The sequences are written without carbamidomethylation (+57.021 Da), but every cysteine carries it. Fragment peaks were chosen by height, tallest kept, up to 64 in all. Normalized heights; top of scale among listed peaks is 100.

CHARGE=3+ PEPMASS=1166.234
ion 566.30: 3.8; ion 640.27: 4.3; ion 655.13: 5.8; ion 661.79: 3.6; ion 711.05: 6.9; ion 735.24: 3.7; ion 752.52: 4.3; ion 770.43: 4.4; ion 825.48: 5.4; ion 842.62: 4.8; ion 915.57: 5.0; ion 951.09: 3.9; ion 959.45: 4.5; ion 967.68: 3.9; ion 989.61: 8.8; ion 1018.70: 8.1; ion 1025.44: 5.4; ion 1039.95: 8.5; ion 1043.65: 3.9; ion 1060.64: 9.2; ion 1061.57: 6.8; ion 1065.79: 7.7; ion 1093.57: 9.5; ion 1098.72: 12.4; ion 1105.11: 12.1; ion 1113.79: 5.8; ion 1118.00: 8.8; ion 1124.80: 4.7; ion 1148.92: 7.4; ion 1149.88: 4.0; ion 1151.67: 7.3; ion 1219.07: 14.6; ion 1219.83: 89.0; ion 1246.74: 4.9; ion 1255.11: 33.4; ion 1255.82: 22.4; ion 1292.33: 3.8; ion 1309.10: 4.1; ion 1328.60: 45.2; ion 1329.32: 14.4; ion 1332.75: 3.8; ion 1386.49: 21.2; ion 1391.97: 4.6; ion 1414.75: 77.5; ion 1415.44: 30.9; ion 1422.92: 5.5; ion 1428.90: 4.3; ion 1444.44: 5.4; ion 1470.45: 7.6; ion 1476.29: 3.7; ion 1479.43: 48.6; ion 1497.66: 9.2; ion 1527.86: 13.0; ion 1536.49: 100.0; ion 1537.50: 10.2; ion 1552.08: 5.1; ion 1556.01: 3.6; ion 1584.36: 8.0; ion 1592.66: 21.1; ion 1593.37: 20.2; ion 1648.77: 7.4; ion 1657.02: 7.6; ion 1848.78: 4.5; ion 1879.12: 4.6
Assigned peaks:
566.30 y5
752.52 y7 +AD
1065.79 y10 +VTL
711.05 y13 2+ +LNQ
1039.95 y19 2+
1219.07 y22 2+ +PDF
1255.11 y23 2+ +A
1328.60 y24 2+ +F
1592.66 y29 2+
1060.64 b10
1098.72 y30-H2O 3+
915.57 b17-H2O 2+
1061.57 b10 isotope
What it could be:
* GQQINEGDFAPDFTVLDNDLNQVTLADYAGKK (fairly high, 90%)
Modified residues: none; Monoisotopic mass: 3495.6794 Da; Intensity explained: 21%; Cleavages seen: 9 of 31; Species: Staphylococcus aureus; Precursor neutral mass: 3495.680 Da

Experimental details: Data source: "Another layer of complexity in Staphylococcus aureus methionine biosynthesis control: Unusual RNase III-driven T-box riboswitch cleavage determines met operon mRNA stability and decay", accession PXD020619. Taxon: Staphylococcus aureus subsp. aureus str. Newman. The sample: strain: Newman; material: cells; medium: chemically defined medium without methionine; treatment: methionine addition after methionine deprivation; dose: 10 mM methionine. Protein digestion was performed with trypsin. The fragment scans are low resolution (about ±0.5 m/z).